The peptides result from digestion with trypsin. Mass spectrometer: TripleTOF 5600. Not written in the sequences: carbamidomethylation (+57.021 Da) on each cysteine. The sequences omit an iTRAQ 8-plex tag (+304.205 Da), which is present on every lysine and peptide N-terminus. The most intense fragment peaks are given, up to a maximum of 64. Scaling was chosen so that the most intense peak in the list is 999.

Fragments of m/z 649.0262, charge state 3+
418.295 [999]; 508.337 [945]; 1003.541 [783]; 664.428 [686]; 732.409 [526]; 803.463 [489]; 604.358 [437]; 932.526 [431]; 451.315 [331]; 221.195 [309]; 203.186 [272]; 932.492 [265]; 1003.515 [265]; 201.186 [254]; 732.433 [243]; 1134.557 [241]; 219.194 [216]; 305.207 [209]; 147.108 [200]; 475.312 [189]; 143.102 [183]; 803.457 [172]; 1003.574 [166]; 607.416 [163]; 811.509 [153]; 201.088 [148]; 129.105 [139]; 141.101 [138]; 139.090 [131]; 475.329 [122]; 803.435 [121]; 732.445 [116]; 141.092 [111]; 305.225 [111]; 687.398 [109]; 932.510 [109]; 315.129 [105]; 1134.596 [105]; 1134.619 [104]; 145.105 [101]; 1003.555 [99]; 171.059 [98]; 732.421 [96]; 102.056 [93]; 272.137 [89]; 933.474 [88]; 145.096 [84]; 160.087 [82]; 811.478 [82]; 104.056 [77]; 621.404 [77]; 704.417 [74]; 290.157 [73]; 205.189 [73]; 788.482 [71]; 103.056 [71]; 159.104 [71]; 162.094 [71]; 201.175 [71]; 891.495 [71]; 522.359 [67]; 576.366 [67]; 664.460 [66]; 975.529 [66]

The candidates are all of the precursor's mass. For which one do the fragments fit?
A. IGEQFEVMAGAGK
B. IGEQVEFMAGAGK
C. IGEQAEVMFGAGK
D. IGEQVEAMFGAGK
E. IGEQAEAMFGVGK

IGEQAEAMFGVGK, labeled E. b and y ions matched: 6 for A, 6 for B, 8 for C, 6 for D and 13 for E.

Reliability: 99%
Fragment matches:
451.315	y1
508.337	y2
607.416	y3
664.428	y4
811.509	y5
418.295	b1
475.312	b2
604.358	b3
732.421	b4
803.457	b5
932.492	b6
1003.541	b7
1134.596	b8
576.366	a3
201.088	AE internal
315.129	GEQ internal
102.056	imm E